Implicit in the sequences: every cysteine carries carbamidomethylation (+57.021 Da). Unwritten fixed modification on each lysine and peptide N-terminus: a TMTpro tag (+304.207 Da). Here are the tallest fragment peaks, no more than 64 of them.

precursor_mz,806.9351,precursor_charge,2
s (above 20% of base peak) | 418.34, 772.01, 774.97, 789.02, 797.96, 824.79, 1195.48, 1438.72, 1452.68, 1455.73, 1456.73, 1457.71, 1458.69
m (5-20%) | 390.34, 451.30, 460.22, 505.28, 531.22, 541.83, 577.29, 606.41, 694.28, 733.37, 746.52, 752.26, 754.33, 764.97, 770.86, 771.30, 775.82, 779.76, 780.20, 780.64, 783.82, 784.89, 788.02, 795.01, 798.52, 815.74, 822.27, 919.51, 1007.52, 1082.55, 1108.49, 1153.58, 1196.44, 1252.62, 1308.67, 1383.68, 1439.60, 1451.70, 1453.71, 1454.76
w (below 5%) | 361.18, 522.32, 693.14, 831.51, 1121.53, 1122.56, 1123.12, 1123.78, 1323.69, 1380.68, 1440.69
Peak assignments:
- y3, 361.18
- y4, 460.22
- y5, 531.22
- y6, 694.28
- y7, 822.27
- y9, 1007.52
- y10, 1108.49
- y11, 1195.48
- b1, 418.34
- b2, 505.28
- b3, 606.41
- b6, 919.51
- b7, 1082.55
- b8, 1153.58
- b9, 1252.62
- b10, 1323.69
- b11, 1438.72
- a1, 390.34
- p-18^2, 797.96
- y11 isotope, 1196.44
- b11 isotope, 1439.60
Peptide call: LSTGQQYAVADR (prob. 0.99)
Mods: only the fixed ones
Formula: C63[13C]7H114N18[15N]2O23
Theoretical neutral mass: 1611.8541 Da
Precursor mass error: +0.9 ppm
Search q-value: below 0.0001

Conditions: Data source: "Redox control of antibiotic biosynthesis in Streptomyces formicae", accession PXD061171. In terms of species, the sample is from Streptomyces formicae. Conditions of this sample: material: whole-cell biomass; medium: SFM agar; time: 5 days growth. Digestion was done with trypsin. Acquisition details: instrument Orbitrap Eclipse, fragmentation CID. Fragment tolerance: 0.5 m/z.